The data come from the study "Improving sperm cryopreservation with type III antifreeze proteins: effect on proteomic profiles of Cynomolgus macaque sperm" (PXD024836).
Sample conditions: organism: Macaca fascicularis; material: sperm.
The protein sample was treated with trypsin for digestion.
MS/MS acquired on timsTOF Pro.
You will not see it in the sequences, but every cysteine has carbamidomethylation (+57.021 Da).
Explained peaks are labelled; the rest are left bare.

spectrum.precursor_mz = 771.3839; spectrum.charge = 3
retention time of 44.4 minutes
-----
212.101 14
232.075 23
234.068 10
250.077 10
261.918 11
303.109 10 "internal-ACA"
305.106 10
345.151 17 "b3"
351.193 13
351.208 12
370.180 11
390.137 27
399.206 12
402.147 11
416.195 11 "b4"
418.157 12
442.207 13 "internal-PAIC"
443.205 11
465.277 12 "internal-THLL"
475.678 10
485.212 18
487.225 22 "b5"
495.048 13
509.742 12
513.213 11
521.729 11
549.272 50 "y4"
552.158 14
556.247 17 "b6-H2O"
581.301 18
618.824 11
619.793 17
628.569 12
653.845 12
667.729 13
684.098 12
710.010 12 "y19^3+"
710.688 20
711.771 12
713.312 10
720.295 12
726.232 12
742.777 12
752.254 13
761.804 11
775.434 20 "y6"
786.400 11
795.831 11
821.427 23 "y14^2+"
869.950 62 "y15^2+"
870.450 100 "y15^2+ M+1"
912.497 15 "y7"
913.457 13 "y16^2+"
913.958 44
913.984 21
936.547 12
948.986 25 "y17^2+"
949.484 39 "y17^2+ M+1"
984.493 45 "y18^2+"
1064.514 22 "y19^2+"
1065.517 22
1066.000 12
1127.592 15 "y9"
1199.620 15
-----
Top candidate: IACAASPAICVANTHLLYNPR
Probability correct: 99%
Lower-ranked matches: none in contention
Monoisotopic mass: 2311.1565 Da | Error: -11.5 ppm | Share of listed intensity explained: 47% | Bonds covered: 10 of 20 | Precursor neutral mass: 2311.130 Da | Order taken from the database: I1-A2, A8-A12, N13-T14, Y18-R21